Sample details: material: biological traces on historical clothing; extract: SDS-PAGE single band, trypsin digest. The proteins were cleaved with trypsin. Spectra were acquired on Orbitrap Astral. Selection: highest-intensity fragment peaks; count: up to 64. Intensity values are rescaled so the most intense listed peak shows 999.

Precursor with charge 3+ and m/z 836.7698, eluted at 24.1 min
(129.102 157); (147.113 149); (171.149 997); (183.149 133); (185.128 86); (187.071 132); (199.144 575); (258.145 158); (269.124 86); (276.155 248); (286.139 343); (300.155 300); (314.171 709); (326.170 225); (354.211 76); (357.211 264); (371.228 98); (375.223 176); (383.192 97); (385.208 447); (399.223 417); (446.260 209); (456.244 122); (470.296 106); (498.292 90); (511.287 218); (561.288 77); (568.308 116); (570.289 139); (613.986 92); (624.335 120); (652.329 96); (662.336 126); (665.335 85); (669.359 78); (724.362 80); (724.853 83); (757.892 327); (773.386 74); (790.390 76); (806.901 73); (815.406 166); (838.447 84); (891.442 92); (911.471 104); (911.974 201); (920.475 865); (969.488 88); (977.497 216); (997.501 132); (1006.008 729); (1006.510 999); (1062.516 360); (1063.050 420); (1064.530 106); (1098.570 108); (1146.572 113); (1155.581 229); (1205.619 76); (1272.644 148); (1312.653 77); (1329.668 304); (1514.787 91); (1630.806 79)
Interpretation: VVDALGNPIDGKGPLGNTQTDAVEK (99%)
Precursor mass error: +0.3 ppm | Matched intensity: 83% | Order not shown by the fragments: P8-I9, G11-K12, P14-N17
Fragment ions: y1 at 147.11 | y2 at 276.16 | y3 at 375.22 | y4 at 446.26 | y5 at 561.29 | y6 at 662.34 | y7 at 790.39 | y8 at 891.44 | y12 at 1272.64 | y13 at 1329.67 | y13^2 at 665.34 | y15 at 1514.79 | y15^2 at 757.89 | y16^2 at 815.41 | y18^2 at 920.48 | y19^2 at 977.50 | y20^2 at 1006.01 | y23^2 at 1155.58 | b2 at 199.14 | b3 at 314.17 | b4 at 385.21 | b5 at 498.29 | b7 at 669.36 | y1-18 at 129.10 | y2-18 at 258.15 | y3-18 at 357.21 | y16-17^2 at 806.90 | y18-18^2 at 911.47 | y20-17^2 at 997.50 | y23-18^2 at 1146.57 | b7-17 at 652.33 | a2 at 171.15 | a5 at 470.30 | int AL at 185.13 | int DA at 187.07 | int GNP at 269.12 | int VDA at 286.14 | int DAL at 300.16 | int PID at 326.17 | int PIDG at 383.19 | int VDAL at 399.22 | int PIDGK at 511.29 | int PIDGKG at 568.31 | y18-18^2 13C at 911.97 | y20^2 13C at 1006.51